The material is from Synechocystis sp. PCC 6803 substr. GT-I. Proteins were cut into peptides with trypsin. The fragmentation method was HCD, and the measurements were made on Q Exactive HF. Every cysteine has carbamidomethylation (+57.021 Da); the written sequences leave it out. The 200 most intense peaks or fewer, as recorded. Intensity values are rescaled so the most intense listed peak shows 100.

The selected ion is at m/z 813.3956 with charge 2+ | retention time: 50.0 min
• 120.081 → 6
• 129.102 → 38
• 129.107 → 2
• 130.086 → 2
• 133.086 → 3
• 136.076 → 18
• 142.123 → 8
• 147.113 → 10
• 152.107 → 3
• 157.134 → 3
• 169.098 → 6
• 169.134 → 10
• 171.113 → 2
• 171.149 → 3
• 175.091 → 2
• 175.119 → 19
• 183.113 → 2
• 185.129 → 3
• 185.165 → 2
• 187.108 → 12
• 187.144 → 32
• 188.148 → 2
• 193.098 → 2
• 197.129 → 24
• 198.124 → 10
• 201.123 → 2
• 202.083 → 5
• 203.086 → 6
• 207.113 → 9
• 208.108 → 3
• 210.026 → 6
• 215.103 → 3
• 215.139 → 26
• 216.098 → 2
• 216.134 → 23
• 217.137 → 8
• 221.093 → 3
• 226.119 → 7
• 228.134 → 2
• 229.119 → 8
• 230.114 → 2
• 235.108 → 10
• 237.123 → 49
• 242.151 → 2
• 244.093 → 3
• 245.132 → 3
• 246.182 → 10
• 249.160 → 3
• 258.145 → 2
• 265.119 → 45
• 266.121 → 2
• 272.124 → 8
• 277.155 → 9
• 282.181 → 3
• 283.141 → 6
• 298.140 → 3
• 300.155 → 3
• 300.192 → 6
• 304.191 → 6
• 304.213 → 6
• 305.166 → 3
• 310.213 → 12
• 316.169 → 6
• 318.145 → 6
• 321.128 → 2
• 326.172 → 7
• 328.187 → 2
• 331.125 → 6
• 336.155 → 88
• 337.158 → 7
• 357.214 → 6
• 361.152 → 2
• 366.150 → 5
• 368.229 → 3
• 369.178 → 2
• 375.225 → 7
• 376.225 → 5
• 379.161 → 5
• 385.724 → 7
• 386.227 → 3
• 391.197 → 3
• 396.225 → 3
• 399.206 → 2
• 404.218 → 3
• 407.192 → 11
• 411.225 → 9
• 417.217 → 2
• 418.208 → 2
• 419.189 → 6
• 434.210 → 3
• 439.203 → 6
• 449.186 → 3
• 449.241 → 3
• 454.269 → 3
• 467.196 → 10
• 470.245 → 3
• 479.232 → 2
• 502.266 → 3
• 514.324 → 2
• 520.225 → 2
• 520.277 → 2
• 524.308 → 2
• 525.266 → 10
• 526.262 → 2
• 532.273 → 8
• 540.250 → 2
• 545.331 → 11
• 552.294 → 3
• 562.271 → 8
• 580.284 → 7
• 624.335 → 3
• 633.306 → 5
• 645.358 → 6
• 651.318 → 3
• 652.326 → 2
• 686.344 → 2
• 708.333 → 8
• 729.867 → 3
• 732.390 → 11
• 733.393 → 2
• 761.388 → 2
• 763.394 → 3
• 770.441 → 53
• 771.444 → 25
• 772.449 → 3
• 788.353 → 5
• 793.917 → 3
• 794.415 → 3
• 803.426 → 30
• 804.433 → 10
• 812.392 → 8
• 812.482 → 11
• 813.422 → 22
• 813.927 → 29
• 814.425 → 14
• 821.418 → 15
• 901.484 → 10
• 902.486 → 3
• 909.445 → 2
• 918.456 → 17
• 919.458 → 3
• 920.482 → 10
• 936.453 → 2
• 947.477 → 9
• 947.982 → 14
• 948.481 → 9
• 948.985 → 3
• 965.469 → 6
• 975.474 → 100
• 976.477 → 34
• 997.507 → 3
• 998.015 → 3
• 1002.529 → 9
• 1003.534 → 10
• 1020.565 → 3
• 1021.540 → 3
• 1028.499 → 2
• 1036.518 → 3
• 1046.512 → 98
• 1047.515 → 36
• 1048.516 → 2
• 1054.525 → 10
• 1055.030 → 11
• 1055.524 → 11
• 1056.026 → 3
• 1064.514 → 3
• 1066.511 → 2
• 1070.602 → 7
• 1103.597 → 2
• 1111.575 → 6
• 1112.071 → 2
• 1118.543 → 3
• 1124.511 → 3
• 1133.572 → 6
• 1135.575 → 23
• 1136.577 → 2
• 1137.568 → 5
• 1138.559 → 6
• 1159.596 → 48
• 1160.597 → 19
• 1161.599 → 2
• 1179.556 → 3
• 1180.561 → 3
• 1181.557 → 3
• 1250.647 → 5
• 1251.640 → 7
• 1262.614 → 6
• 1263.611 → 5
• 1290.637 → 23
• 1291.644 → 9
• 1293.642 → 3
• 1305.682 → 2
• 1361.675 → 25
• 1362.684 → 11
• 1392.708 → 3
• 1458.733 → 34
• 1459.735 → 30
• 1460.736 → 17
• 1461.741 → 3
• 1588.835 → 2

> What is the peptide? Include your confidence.
TYAMLAGDASILDER (prob. 0.99)

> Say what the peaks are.
175.119 is y1 +R, 419.189 is y3 +DE, 532.273 is y4 +L, 645.358 is y5 +I, 732.390 is y6 +S, 803.426 is y7 +A, 918.456 is y8 +D, 975.474 is y9 +G, 1046.512 is y10 +A, 1159.596 is y11 +L, 1290.637 is y12 +M, 1361.675 is y13 +A, 265.119 is b2 +TY, 336.155 is b3 +A, 467.196 is b4 +M, 580.284 is b5 +L, 651.318 is b6 +A, 708.333 is b7 +G, 479.232 is y9-H2O^2, 1028.499 is y10-H2O, 318.145 is b3-H2O, 449.186 is b4-H2O, 562.271 is b5-H2O, 633.306 is b6-H2O, 237.123 is a2, 439.203 is a4, 157.134 is internal LA-CO, 175.091 is internal AM-CO, 183.113 is internal SI-H2O, 185.129 is internal LA, 201.123 is internal SI, 203.086 is internal AM, 207.113 is internal YA-CO, 217.137 is internal ML-CO, 229.119 is internal LD, 235.108 is internal YA, 242.151 is internal LAG, 244.093 is internal AGD, 245.132 is internal ML, 316.169 is internal AML, 331.125 is internal GDAS, 366.150 is internal YAM, 136.076 is Imm-Y, 266.121 is b2 isotope, 337.158 is b3 isotope, 652.326 is b6 isotope, 733.393 is y6 isotope, 804.433 is y7 isotope, 919.458 is y8 isotope, 976.477 is y9 isotope, 1047.515 is y10 isotope, 1048.516 is y10 2nd isotope, 1160.597 is y11 isotope, 1161.599 is y11 2nd isotope, 1291.644 is y12 isotope, 1362.684 is y13 isotope

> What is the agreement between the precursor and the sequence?
The error is 0.0 ppm, given a calculated m/z of 813.3956.

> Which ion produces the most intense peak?
m/z 975.474 corresponds to y9, i.e. the last 9 residues (GDASILDER), charge 1+.